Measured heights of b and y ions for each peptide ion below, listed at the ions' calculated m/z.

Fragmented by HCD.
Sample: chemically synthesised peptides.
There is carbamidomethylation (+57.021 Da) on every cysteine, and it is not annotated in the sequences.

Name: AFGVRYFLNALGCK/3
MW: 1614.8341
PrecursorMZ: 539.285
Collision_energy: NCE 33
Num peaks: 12
147.113 231 y1
219.113 150 b2
307.143 140 y2
364.165 351 y3
477.249 231 y4
548.286 225 y5
662.329 227 y6
670.861 71 y11++
694.367 102 b6
699.372 999 y12++
772.906 142 y13++
841.436 200 b7

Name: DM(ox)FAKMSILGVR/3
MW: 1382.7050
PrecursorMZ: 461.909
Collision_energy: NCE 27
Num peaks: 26
175.119 86 y1
222.650 104 y4++
263.070 207 b2
274.187 45 y2
279.192 17 y5++
305.139 4 b5++
331.209 860 y3
370.659 5 b6++
388.228 9 y7++
410.138 77 b3
414.175 50 b7++
444.293 999 y4
452.276 142 y8++
470.717 5 b8++
481.175 94 b4
487.794 96 y9++
557.377 162 y5
561.329 400 y10++
609.270 27 b5
634.846 13 y11++
644.409 221 y6
740.311 43 b6
775.449 153 y7
827.343 199 b7
903.544 27 y8
940.427 89 b8

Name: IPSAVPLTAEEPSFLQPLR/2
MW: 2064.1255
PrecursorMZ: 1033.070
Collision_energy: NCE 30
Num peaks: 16
175.119 73 y1
211.144 47 b2
298.176 38 b3
369.213 268 b4
385.256 71 y3
468.282 354 b5
799.433 180 y14++
848.967 35 y15++
957.552 210 y8
1086.594 70 y9
1215.637 84 y10
1286.674 103 y11
1387.722 109 y12
1500.806 37 y13
1597.858 999 y14
1696.927 33 y15

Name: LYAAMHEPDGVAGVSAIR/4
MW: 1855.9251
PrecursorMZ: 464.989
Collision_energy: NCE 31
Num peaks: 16
175.119 188 y1
277.155 190 b2
288.203 117 y2
337.203 43 y7++
348.192 41 b3
359.240 48 y3
446.272 543 y4
543.240 75 b10++
545.341 216 y5
602.362 999 y6
673.399 664 y7
706.337 57 b14++
816.371 86 b7
829.489 32 y9
1041.569 42 y11
1085.472 217 b10

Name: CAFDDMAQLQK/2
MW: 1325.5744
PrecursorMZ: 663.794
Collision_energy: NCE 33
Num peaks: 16
147.113 234 y1
232.075 999 b2
275.171 138 y2
294.179 44 y5++
379.143 336 b3
388.255 246 y3
494.170 67 b4
516.314 149 y4
587.351 210 y5
609.197 85 b5
718.392 199 y6
811.275 39 b7
833.419 249 y7
948.445 423 y8
1095.514 679 y9
1166.551 118 y10

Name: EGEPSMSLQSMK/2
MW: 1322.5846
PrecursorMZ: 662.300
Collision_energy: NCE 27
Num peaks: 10
147.113 63 y1
187.071 74 b2
316.114 120 b3
365.185 113 y3
493.244 48 y4
504.746 999 y9++
693.360 265 y6
824.400 139 y7
911.432 133 y8
1008.485 598 y9

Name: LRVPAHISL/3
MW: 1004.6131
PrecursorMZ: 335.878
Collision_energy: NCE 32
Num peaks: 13
110.071 881 imm. H
132.102 108 y1
185.134 6 b3++
219.134 32 y2
233.660 6 b4++
270.192 210 b2
337.708 309 b6++
369.261 117 b3
394.250 12 b7++
437.767 59 b8++
466.314 9 b4
537.351 999 b5
674.410 412 b6

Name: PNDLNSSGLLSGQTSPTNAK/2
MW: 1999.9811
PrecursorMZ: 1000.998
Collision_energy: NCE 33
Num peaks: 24
147.113 39 y1
212.103 244 b2
218.150 89 y2
327.130 999 b3
332.193 148 y3
433.241 27 y4
440.214 309 b4
530.293 866 y5
554.257 221 b5
617.325 335 y6
641.289 111 b6
718.373 265 y7
785.342 25 b8
846.432 36 y8
898.427 80 b9
903.453 310 y9
990.485 588 y10
1011.511 45 b10
1103.569 405 y11
1216.653 120 y12
1273.675 232 y13
1360.707 253 y14
1447.739 184 y15
1561.782 154 y16

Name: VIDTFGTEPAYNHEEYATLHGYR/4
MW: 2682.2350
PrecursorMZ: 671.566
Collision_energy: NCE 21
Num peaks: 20
175.119 53 y1
213.160 389 b2
328.187 229 b3
429.234 130 b4
459.218 51 y11+++
576.303 139 b5
607.617 250 y15+++
650.631 82 y16+++
684.313 72 y17+++
703.320 884 y18+++
752.343 491 y19+++
786.026 331 y20+++
824.368 999 y21+++
826.876 51 y13++
862.395 141 y14++
910.921 628 y15++
975.442 118 y16++
1025.966 64 y17++
1054.477 206 y18++
1128.011 68 y19++

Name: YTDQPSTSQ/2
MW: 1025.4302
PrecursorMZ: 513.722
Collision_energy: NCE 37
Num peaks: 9
147.076 999 y1
234.108 564 y2
265.118 351 b2
335.156 38 y3
380.145 130 b3
422.188 22 y4
508.204 154 b4
519.241 216 y5
605.257 26 b5

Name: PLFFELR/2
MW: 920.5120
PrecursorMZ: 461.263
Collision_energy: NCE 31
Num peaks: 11
175.119 53 y1
211.144 297 b2
288.203 157 y2
356.195 12 y5++
358.213 41 b3
417.246 54 y3
505.281 8 b4
564.314 248 y4
634.324 8 b5
711.382 999 y5
824.466 421 y6